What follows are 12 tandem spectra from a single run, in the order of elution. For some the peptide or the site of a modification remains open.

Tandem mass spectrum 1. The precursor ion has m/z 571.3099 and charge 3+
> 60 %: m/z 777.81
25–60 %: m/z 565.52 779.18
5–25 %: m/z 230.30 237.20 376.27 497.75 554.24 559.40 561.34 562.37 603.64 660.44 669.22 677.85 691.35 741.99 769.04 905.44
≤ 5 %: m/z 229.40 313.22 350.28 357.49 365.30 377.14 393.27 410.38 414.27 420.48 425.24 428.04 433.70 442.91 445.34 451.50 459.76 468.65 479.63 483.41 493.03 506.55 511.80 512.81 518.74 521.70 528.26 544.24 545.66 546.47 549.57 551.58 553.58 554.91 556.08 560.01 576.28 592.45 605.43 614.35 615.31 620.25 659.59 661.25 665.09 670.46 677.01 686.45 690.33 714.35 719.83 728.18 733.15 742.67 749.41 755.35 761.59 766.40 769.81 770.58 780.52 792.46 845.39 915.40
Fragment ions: no ion series assigned
ID: no reliable match

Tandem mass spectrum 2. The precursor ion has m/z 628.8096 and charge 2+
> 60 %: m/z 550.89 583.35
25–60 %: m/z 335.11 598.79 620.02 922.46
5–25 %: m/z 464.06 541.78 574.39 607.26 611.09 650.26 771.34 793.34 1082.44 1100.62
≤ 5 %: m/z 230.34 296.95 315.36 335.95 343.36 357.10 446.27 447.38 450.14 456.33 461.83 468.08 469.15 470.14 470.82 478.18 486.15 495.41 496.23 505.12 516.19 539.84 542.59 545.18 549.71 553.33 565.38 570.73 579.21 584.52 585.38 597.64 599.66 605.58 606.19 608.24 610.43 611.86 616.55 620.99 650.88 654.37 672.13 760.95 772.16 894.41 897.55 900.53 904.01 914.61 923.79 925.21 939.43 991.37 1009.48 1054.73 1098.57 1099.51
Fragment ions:
335.11 y2 +C(+57.02)R
464.06 y3 +E
650.26 y5 +GE
607.26 b3 +(+229.16)-LLE(+21.98)
793.34 b5 +GE
922.46 b6 +E
1082.44 b7 +C(+57.02)
579.21 a3
894.41 a6
620.02 parent-H2O++
608.24 b3 isotope
ID: (+229.16)-LLEGEEC(+57.02)R and a sodium ion in place of a proton (+21.982 Da), position not fixed by the fragments
Assignment confidence: very likely, 90%

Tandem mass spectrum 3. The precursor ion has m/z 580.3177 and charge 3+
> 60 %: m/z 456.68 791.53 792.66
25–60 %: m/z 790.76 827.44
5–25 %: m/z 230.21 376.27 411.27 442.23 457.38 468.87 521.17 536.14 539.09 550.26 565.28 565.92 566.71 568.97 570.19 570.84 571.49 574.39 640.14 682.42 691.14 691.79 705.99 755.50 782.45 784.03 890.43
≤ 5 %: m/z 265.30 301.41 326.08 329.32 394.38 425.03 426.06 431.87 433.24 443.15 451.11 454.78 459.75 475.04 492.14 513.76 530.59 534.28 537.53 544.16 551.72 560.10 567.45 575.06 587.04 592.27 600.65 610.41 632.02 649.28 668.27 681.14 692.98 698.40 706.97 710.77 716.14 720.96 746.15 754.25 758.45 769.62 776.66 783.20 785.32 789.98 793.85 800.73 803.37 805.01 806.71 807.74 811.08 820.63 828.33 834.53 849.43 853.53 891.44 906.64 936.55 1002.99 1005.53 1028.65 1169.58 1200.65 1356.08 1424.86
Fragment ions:
376.27 y1 +K(+229.16)
890.43 y5
1169.58 y7 +QE(+21.98)
649.28 y8++ +Q
705.99 y9++ +I
442.23 b2 +(+229.16)-VI
570.19 b3 +Q
698.40 b4 +Q
849.43 b5 +E(+21.98)
936.55 b6 +S
468.87 b6++
550.26 b7++ +Y
682.42 b9++ +TY
574.39 parent-H2O+++
443.15 b2 isotope
891.44 y5 isotope
ID: (+229.16)-VIQQESYTYK(+229.16) with a sodium ion in place of a proton (+21.982 Da) (unlocalised)
Assignment confidence: toss-up, 40%

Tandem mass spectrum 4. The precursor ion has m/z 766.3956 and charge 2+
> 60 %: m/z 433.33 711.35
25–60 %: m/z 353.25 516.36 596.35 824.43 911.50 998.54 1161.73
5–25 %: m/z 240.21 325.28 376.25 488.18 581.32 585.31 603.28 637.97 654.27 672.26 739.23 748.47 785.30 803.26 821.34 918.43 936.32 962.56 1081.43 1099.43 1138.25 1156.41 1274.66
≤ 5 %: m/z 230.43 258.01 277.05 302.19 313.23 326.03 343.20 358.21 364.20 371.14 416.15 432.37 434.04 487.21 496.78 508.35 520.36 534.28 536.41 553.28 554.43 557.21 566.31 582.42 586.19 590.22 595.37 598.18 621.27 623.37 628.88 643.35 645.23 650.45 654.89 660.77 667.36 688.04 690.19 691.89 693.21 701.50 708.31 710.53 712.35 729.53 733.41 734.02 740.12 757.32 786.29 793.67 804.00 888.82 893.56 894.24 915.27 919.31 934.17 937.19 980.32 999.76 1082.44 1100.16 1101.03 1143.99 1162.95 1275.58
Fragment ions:
376.25 y1 +K(+229.16)
433.33 y2 +G
596.35 y3 +Y
711.35 y4 +D
824.43 y5 +L
911.50 y6 +S
998.54 y7 +S
1161.73 y8 +Y
581.32 y8++
1274.66 y9 +I
637.97 y9++
371.14 b3 +EQI
534.28 b4 +Y
621.27 b5 +S
708.31 b6 +S
821.34 b7 +L
936.32 b8 +D
1099.43 b9 +Y
1156.41 b10 +G
893.56 y6-H2O
240.21 b2-H2O
353.25 b3-H2O
516.36 b4-H2O
603.28 b5-H2O
918.43 b8-H2O
1081.43 b9-H2O
757.32 parent-H2O++
712.35 y4 isotope
937.19 b8 isotope
1275.58 y9 isotope
ID: EQIYSSLDYGK(+229.16)
Assignment confidence: near certain, 99%
Calculated mass: 1530.7769 Da

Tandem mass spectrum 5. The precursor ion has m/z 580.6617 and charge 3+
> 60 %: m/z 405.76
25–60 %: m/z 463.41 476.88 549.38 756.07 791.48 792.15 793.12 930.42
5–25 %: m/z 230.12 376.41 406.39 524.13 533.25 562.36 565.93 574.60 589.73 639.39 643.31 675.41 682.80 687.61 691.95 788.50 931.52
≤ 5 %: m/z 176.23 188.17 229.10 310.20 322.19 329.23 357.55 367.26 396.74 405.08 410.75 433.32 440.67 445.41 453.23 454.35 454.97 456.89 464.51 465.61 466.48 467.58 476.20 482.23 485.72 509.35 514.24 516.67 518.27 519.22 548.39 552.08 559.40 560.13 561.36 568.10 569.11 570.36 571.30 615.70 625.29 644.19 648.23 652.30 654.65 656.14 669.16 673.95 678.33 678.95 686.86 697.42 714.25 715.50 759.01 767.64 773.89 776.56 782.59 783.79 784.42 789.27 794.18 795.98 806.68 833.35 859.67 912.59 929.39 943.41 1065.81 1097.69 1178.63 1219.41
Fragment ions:
562.36 y3 +VSK(+229.16)
675.41 y4 +L
788.50 y5 +I
549.38 y8++ +ATD(+21.98)
687.61 y10++ +FE
367.26 b1 +(+229.16)-H
514.24 b2 +F
643.31 b3 +E
476.88 b6++ +ATD(+21.98)
533.25 b7++ +I
1178.63 b8 +L
589.73 b8++
639.39 b9++ +V
682.80 b10++ +S
625.29 b3-H2O
524.13 b7-H2O++
463.41 y6++ or y2
574.60 parent-H2O+++
644.19 b3 isotope
ID: (+229.16)-HFEATDILVSK(+229.16) plus a sodium ion in place of a proton (+21.982 Da), site not determined
Assignment confidence: very likely, 90%

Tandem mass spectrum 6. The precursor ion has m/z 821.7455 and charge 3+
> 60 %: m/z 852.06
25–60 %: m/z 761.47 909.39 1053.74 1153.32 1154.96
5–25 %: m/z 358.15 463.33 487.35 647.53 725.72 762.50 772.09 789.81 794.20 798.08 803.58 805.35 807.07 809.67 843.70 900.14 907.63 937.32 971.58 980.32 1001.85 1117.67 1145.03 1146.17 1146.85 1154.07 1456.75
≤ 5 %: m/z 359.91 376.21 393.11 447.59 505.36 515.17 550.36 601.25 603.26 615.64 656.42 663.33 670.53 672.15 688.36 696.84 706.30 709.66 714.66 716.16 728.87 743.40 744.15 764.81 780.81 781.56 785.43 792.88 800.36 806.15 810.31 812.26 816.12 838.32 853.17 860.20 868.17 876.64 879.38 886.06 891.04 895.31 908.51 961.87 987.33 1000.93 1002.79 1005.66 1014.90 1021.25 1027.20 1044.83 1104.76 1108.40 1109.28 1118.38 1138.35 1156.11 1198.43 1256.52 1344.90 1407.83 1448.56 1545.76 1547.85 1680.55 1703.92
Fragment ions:
376.21 y1 +K(+229.16)
463.33 y2 +S
550.36 y3 +S
647.53 y4 +P
761.47 y5 +N
1256.52 y9
1456.75 y11 +LS
980.32 y16++
1053.74 y17++ +F
505.36 b2 +(+229.16)-QF
706.30 b4 +SN
794.20 b12++
852.06 b13++ +D
909.39 b14++ +N
487.35 b2-H2O
688.36 b4-H2O
762.50 y5 isotope
ID: (+229.16)-QFSNMGLLSQTEDNPSSK(+229.16) with a sodium ion in place of a proton (+21.982 Da); the site is not settled
Assignment confidence: very likely, 90%

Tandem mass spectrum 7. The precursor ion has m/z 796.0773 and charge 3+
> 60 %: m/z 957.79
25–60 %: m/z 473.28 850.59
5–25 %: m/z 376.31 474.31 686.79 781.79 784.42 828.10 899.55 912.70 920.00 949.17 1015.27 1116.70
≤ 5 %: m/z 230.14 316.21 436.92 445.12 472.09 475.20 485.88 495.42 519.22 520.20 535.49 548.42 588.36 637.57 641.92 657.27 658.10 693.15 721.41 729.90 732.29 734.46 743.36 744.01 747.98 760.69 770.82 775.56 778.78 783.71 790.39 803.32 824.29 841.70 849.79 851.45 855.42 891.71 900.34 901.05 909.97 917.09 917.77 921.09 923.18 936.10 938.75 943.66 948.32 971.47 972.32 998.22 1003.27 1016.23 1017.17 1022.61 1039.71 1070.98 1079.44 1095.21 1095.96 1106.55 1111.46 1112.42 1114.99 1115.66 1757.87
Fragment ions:
376.31 y1 +K(+229.16)
473.28 y2 +P
686.79 y10++
828.10 y13++ +APD
971.47 y16++ +GTE
803.32 b6
1015.27 b8 +PD
781.79 b13++
850.59 b14++ +D(+21.98)
957.79 b16++ +VD
1016.23 b8 isotope
ID: (+229.16)-NTGTEAPDYLATVDVDPK(+229.16), carrying a sodium ion in place of a proton (+21.982 Da) at an undetermined site
Assignment confidence: very likely, 90%

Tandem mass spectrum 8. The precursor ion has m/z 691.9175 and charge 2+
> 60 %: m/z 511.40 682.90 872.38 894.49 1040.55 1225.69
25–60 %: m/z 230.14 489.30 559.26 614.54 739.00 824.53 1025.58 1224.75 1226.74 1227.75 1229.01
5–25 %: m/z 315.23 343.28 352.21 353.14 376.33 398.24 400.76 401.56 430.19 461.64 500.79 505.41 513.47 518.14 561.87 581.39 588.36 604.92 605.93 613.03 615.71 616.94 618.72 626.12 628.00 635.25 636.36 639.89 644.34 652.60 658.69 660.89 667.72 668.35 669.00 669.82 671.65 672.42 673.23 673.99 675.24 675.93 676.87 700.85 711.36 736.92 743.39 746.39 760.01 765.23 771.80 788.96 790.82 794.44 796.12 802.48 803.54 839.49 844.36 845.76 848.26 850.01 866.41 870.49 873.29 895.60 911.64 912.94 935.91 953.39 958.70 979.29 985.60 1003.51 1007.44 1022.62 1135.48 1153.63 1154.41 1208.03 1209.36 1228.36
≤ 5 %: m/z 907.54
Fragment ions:
376.33 y1 +K(+229.16)
489.30 y2 +L
711.36 y4 +AE(+21.98)
824.53 y5 +I
1040.55 y7 +SE
343.28 b1 +(+229.16)-L
430.19 b2 +S
559.26 b3 +E
672.42 b4 +I
743.39 b5 +A
894.49 b6 +E(+21.98)
1007.44 b7 +L
315.23 a1
866.41 a6
682.90 parent-H2O++
895.60 b6 isotope
ID: (+229.16)-LSEIAELK(+229.16) + a sodium ion in place of a proton (+21.982 Da) (site open)
Assignment confidence: very likely, 90%

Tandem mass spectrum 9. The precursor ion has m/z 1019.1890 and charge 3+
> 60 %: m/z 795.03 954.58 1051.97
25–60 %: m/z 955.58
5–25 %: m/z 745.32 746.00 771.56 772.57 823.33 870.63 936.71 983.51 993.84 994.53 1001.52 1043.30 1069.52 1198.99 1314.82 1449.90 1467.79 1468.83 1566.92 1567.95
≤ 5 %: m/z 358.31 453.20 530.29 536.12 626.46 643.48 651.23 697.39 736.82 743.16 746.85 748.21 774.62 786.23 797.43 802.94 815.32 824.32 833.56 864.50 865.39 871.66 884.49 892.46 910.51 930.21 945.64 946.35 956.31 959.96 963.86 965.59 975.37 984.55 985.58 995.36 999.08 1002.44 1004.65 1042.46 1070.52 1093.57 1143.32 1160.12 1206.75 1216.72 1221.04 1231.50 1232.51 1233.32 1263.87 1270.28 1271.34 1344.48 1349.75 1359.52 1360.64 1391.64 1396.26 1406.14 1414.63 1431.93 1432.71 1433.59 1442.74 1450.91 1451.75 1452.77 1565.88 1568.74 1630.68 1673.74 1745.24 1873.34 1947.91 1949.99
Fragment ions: no ion series assigned
ID: no peptide assigned

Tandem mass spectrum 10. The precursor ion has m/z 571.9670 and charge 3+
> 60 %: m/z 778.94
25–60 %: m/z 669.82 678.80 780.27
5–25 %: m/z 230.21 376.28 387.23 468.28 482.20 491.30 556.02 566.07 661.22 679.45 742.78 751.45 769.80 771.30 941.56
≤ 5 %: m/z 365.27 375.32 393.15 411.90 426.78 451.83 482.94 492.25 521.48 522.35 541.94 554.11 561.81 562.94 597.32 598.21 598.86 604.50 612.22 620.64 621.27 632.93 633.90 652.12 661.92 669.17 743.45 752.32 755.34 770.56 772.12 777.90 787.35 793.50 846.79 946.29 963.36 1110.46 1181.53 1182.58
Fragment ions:
376.28 y1 +K(+229.16)
491.30 y2 +D
604.50 y3 +I
751.45 y4 +F
393.15 b1 +(+229.16)-Y
482.20 b7++
556.02 b8++ +F
612.22 b9++ +I
669.82 b10++ +D
941.56 y6-H2O
661.22 y10++ or b10-H2O++
566.07 parent-H2O+++
492.25 y2 isotope
752.32 y4 isotope
ID: (+229.16)-YGASFGEFIDK(+229.16) plus a sodium ion in place of a proton (+21.982 Da), site not determined
Assignment confidence: toss-up, 40%

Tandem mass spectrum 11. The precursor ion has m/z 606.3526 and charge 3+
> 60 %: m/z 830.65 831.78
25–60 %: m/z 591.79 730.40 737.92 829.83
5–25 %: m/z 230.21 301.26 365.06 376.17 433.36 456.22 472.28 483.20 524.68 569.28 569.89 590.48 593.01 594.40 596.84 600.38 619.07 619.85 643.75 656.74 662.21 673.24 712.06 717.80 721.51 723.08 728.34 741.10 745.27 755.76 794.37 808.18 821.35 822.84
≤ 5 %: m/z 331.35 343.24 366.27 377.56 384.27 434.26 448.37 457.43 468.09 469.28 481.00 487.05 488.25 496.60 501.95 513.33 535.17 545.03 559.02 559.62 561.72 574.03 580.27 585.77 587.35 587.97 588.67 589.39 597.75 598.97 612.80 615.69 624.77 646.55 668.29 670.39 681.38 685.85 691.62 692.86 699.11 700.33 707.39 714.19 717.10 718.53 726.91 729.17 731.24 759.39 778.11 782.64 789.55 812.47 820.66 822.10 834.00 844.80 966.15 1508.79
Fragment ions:
376.17 y1 +K(+229.16)
624.77 y9++
681.38 y10++ +I
737.92 y11++ +L
343.24 b1 +(+229.16)-L
456.22 b2 +L
569.28 b3 +I
755.76 b5 +VS
721.51 b11++
759.39 y4-H2O
600.38 parent-H2O+++
ID: (+229.16)-LLIVSTSPYSEK(+229.16) with a sodium ion in place of a proton (+21.982 Da); the site is not settled
Assignment confidence: long shot, 35%

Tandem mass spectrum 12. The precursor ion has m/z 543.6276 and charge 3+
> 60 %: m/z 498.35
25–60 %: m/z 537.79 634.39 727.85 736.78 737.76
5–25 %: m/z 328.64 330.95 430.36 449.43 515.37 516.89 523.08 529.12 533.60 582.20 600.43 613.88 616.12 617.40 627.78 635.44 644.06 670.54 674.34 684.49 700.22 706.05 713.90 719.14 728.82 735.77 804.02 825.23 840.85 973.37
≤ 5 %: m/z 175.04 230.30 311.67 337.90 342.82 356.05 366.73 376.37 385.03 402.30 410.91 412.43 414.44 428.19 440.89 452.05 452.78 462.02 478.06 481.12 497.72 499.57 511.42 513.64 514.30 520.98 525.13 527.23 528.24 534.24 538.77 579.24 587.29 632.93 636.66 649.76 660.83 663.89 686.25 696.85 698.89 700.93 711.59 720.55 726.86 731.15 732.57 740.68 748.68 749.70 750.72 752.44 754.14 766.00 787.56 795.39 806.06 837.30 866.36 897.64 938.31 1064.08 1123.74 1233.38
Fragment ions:
175.04 y1 +R
634.39 y5
600.43 y10++
430.36 b2 +(+229.16)-TV
674.34 b4 +LM
787.56 b5 +L
498.35 b7++ +AD(+21.98)
627.78 b9++ +QM
684.49 b10++ +I
727.85 b11++ +S
719.14 b11-H2O++
402.30 a2
515.37 a3
537.79 parent-H2O+++
635.44 y5 isotope
ID: (+229.16)-TVLMLADQMISR + a sodium ion in place of a proton (+21.982 Da) (site open)
Assignment confidence: very likely, 90%

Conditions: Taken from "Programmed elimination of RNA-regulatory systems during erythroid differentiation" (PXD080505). Species in the dataset: Homo sapiens and Mus musculus. Conditions of this sample: material: sorted blood reticulocytes; method: TMT multiplexed, SPS-MS3 with FAIMS; fraction: BPRP fraction 08. Enzyme used for proteolysis: trypsin. Which fragmentation method? CID. Expect fragment mass errors of up to 0.5 m/z.